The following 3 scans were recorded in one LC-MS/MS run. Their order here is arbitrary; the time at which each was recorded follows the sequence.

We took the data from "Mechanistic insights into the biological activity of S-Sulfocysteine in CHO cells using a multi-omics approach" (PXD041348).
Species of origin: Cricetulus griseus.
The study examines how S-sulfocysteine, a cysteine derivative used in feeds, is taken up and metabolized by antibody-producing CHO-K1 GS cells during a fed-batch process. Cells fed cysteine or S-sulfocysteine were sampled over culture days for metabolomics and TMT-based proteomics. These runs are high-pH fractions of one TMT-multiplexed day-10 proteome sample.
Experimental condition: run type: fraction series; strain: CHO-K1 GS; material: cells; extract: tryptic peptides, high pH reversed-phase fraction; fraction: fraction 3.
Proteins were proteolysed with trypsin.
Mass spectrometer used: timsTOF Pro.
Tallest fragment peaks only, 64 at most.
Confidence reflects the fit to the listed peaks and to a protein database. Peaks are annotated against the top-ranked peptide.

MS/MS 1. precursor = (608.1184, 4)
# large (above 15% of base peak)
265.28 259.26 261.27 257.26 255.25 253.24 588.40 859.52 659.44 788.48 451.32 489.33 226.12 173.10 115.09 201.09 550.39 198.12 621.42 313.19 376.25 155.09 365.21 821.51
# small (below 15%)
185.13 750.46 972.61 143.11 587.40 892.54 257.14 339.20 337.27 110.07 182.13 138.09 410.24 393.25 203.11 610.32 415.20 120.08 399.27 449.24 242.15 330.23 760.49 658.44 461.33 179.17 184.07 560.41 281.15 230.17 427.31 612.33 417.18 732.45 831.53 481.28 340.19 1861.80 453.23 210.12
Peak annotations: y1 (451.32); y2 (550.39); y3 (621.42); y4 (750.46); y5 (821.51); y6 (892.54); b1 (376.25); b2 (489.33); b3 (588.40); b4 (659.44); b5 (788.48); b6 (859.52); b7 (972.61); y4-H2O (732.45); a3 (560.41); a5 (760.49); a6 (831.53); int. ALQ (313.19); int. PQL (339.20); int. PQLA (410.24); int. PQLAA (481.28); int. PQLAAE (610.32)
Top hit: [+304.2071]-ALVAEALQVPQLAAEAVK[+304.2071] (confidence 99%)
Eluted at 170.1 min

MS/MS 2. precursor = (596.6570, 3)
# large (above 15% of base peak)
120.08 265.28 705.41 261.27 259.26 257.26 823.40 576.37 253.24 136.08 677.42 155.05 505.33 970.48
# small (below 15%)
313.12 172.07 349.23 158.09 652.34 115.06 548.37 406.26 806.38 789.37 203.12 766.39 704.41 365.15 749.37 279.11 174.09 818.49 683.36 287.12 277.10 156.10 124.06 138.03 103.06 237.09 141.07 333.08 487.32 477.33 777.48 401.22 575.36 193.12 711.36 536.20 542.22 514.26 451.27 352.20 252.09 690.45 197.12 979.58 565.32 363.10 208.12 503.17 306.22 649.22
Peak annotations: y3 (451.27); y4 (565.32); y5 (652.34); y6 (766.39); y7 (823.40); y8 (970.48); b1 (406.26); b2 (505.33); b3 (576.37); b4 (705.41); b5 (818.49); y1-NH3 (158.09); y6-NH3 (749.37); y7-NH3 (806.38); b2-H2O (487.32); a2 (477.33); a3 (548.37); a4 (677.42); int. SNY (365.15); imm(F) (120.08); imm(Y) (136.08)
Top hit: [+304.2071]-TVAEIFGNSNYLR (confidence 99%)
Eluted at 128.8 min

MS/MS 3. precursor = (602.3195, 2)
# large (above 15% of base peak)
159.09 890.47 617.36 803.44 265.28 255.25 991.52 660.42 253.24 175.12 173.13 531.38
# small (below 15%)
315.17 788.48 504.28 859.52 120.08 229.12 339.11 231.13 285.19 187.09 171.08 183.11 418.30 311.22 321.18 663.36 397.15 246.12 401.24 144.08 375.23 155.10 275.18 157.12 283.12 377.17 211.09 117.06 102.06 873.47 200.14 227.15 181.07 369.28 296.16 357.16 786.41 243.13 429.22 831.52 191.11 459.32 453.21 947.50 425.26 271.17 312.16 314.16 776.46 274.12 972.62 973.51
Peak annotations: y1 (175.12); y3 (375.23); y4 (504.28); y5 (617.36); y6 (803.44); y7 (890.47); y8 (991.52); y2-NH3 (271.17); y6-NH3 (786.41); y8-H2O (973.51); b3-H2O (296.16); int. LE (243.13); int. SW-CO (246.12); int. SW (274.12); imm(E) (102.06); imm(W) (159.09)
Top hit: [+42.0106]-AVTSWLESLR (confidence 99%)
Eluted at 167.5 min